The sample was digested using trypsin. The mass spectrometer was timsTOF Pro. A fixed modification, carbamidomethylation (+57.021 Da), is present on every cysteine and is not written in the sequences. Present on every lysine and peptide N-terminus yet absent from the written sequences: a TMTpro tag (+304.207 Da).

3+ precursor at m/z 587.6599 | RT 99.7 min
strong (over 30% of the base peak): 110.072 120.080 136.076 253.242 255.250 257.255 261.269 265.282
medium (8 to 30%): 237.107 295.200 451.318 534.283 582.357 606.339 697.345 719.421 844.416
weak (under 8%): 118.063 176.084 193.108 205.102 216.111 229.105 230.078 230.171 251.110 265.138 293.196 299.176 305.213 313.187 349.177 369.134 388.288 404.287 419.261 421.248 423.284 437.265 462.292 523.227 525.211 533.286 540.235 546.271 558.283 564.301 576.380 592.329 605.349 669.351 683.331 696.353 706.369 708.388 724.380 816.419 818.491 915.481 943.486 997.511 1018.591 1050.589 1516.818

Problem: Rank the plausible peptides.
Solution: NDYFVVHMK (confidence 0.99)

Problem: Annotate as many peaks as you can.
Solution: 110.072 = imm(H); 120.080 = imm(F); 136.076 = imm(Y); 305.213 = cleaved tag; 419.261 = b1; 451.318 = y1; 534.283 = b2; 582.357 = y2; 669.351 = a3; 697.345 = b3; 719.421 = y3; 816.419 = a4; 818.491 = y4; 844.416 = b4; 943.486 = b5

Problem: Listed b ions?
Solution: b1, b2, b3, b4 and b5.

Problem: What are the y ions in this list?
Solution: y1, y2, y3 and y4.

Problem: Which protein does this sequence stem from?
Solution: Protein S100-A10 (H671_1g3382, A0A061IKI0), residues 136 to 144 (shared; other genes: 1).